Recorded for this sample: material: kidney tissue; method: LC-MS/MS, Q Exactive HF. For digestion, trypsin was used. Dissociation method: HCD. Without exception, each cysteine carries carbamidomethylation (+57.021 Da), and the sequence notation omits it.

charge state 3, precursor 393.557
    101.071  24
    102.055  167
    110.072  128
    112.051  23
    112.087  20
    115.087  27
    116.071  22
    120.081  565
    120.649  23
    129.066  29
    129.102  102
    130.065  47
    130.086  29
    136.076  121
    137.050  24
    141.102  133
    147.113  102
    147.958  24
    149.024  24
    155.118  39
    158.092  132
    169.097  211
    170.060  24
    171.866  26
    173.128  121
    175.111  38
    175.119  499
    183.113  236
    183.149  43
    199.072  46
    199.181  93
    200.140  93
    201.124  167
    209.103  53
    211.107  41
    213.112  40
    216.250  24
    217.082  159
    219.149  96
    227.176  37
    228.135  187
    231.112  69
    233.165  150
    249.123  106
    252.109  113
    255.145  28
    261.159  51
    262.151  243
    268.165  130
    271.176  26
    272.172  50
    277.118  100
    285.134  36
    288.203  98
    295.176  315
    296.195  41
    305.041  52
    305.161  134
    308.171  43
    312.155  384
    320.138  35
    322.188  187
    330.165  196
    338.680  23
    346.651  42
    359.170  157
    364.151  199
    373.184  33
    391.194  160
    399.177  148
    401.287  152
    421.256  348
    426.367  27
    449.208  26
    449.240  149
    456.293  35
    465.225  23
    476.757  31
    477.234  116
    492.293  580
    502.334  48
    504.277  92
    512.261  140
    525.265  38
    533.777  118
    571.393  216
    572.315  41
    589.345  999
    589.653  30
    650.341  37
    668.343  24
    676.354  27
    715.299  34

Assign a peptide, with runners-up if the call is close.
LSEFIPAVFR
ID confidence: firm, 99%

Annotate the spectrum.
102.055 -> imm. E; 112.087 -> imm. R-NH3; 120.081 -> imm. F; 141.102 -> PA-CO internal; 158.092 -> y1-NH3+; 169.097 -> PA internal; 173.128 -> a2+; 175.119 -> y1+; 183.113 -> b2-H2O+; 199.072 -> SE-H2O internal; 201.124 -> b2+; 217.082 -> SE internal; 233.165 -> FI-CO internal; 249.123 -> EF-CO internal; 261.159 -> FI internal; 268.165 -> PAV internal; 277.118 -> EF internal; 295.176 -> y5++; 305.161 -> y2-NH3+; 312.155 -> b3-H2O+; 322.188 -> y2+; 330.165 -> b3+; 364.151 -> SEF internal; 421.256 -> y3+; 449.240 -> a4+; 477.234 -> b4+; 492.293 -> y4+; 589.345 -> y5+

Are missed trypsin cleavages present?
Zero missed sites.

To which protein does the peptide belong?
WASH complex subunit 5 (WASHC5, Q12768), residues 32 to 41.

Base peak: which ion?
m/z 589.345: y5+, the last 5 residues (PAVFR), charge 1+.